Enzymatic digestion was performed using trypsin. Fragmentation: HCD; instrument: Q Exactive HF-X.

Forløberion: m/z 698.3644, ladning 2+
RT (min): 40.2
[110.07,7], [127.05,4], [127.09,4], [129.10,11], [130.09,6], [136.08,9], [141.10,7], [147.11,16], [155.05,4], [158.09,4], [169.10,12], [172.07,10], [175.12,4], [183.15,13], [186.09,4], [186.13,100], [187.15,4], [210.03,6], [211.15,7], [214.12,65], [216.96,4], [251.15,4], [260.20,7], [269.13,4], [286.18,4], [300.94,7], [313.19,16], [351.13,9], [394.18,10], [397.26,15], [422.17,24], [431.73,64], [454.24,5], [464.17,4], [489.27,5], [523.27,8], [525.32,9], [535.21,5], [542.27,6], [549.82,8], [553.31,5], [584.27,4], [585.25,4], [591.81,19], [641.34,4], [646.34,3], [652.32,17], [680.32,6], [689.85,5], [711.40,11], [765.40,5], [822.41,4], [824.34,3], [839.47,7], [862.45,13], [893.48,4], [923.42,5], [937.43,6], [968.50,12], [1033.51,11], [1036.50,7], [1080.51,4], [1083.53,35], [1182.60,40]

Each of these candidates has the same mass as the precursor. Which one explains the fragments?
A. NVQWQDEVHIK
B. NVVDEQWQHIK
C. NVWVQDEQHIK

NVVDEQWQHIK, candidate B. Matched b and y ion counts: 8 for A, 13 for B and 8 for C.

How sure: very strong, 99%
Assigned peaks:
ion	m/z
y1	147.11
y2	260.20
y3	397.26
y4	525.32
y5	711.40
y6	839.47
y7	968.50
y8	1083.53
y8^2	542.27
y9	1182.60
y9^2	591.81
y10^2	641.34
b2	214.12
b3	313.19
y1-H2O	129.10
y1-NH3	130.09
a2	186.13
precursor-NH3^2	689.85
internal-HI	251.15
H immonium	110.07